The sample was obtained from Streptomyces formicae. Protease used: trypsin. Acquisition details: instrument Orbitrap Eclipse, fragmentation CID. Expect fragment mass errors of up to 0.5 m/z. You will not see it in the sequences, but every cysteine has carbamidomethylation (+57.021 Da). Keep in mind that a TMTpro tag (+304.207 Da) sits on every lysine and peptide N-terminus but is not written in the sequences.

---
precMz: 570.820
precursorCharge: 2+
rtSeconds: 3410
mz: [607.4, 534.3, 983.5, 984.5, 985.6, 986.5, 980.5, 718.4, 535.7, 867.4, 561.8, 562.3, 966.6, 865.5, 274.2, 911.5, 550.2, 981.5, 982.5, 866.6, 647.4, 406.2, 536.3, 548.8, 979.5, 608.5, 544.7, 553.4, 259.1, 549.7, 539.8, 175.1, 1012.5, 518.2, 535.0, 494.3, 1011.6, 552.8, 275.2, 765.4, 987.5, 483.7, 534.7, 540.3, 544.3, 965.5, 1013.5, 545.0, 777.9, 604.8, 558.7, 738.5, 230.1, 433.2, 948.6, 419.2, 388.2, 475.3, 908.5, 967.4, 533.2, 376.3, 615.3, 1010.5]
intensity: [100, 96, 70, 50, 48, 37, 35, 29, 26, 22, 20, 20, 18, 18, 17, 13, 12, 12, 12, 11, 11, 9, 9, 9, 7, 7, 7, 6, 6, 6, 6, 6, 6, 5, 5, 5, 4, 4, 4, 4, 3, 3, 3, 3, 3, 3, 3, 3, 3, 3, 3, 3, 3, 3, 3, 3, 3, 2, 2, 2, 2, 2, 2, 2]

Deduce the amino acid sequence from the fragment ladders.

A neutral mass of 1139.625 Da follows from the precursor at m/z 570.820 with charge 2+.

From a start of water plus a proton (19.018), the y ions read from the C-terminal end:
y1 175.1: +156.1 = R
y? 494.3: +319.2 = a mass that would fit R + Y
y? 607.4: +113.1 = L/I
End of the y ladder to MH+: 533.2 = a mass that would fit D + N, or Q + T, after taking off the terminal +304.21

From the N-terminus, the b series, with one proton (1.007) as its origin:
b1 419.2: +418.2 = N with the terminal +304.21
b2 534.3: +115.1 = D
b3 647.4: +113.1 = L/I
b4 718.4: +71.0 = A
b5 865.5: +147.1 = F
b6 966.6: +101.1 = T
Gap from the last b ion to MH+ - H2O: 156.0 = R

For the matched peptide, NDLAFTR, the calculated mass is 1139.626 Da. The masses do not tell L from I, so that choice is not read from the ladders.

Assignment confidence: very high
Peak assignments: 175.1: y1 | 259.1: y2-NH3 | 406.2: y3-NH3 | 419.2: b1 | 494.3: y4 | 534.3: b2 | 561.8: prec-H2O²⁺ | 607.4: y5 | 608.5: y5 13C | 647.4: b3 | 718.4: b4 | 865.5: b5 | 866.6: b5 13C | 948.6: b6-H2O | 966.6: b6 | 967.4: b6 13C